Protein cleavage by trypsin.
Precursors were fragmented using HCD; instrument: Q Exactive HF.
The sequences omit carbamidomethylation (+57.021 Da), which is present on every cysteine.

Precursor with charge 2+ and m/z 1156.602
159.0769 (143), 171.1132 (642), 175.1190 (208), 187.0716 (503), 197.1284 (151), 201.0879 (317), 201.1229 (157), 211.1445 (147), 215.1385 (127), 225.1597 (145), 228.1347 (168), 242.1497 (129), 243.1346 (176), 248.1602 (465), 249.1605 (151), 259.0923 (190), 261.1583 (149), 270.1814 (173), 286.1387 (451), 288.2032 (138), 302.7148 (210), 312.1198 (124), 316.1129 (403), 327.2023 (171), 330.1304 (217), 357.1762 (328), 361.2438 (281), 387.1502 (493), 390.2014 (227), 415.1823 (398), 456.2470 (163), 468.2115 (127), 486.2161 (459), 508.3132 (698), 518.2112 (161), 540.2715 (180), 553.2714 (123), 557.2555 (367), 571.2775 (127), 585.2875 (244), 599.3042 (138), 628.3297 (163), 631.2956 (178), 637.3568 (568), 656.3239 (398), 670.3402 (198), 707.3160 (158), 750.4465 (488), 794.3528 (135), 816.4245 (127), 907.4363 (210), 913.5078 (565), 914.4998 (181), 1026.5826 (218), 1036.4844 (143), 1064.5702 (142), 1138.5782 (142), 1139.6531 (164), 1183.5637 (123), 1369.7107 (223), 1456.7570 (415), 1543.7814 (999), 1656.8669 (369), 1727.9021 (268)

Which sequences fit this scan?
AVVGEEALSSDDLLYLEFLTK
Estimated probability: 99%
Runners-up: none found

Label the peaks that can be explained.
ion	m/z
y2	248.1602
y3	361.2438
y4	508.3132
y5	637.3568
y6	750.4465
y7	913.5078
y8	1026.5826
y9	1139.6531
y11	1369.7107
y12	1456.7570
y13	1543.7814
y14	1656.8669
y15	1727.9021
b2	171.1132
b3	270.1814
b4	327.2023
b5	456.2470
b6	585.2875
b7	656.3239
a7	628.3297
internal GE-CO	159.0769
internal GE	187.0716
internal LT-H2O	197.1284
internal EA	201.0879
internal LS	201.1229
internal LT	215.1385
internal LE	243.1346
internal EE	259.0923
internal FL	261.1583
internal VGE	286.1387
internal EEA-H2O	312.1198
internal GEE	316.1129
internal EEA	330.1304
internal GEEA	387.1502
internal LEF	390.2014
internal VGEE	415.1823